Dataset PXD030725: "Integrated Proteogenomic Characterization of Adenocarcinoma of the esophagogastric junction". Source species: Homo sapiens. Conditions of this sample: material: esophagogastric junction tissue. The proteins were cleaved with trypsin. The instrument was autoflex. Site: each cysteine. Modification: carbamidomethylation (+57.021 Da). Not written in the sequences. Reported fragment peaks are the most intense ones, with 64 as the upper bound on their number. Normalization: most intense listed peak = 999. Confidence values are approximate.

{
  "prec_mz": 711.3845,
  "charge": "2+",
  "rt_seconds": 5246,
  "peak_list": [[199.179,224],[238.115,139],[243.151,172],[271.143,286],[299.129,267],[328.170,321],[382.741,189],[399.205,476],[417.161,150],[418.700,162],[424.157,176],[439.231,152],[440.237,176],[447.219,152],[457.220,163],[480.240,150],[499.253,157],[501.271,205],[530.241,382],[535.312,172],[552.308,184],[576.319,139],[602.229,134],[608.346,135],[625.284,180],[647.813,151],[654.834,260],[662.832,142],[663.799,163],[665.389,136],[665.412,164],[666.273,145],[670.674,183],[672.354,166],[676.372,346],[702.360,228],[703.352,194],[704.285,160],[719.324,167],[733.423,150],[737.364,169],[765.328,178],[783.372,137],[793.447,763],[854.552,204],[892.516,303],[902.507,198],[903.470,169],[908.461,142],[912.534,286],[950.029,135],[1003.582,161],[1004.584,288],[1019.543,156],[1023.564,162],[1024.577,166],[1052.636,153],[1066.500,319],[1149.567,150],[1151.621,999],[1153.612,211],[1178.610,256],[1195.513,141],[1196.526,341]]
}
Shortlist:
* [+26.0157]-IMGAMVQIITYR, 90%
Calculated mass: 1420.7571 Da
Mass error: -1.8 ppm
Explained intensity: 32%
Bonds covered: 8 of 11
From protein: Eosinophil peroxidase (EPX, P11678)
Organism: Homo sapiens
Order not shown by the fragments: I1-M2, T10-R12
Annotation: 439.231 = y(3), 552.308 = y(4), 665.389 = y(5), 793.447 = y(6), 892.516 = y(7), 1023.564 = y(8), 1151.621 = y(10), 576.319 = y(10) 2+, 271.143 = b(2), 328.170 = b(3), 399.205 = b(4), 530.241 = b(5), 243.151 = a(2)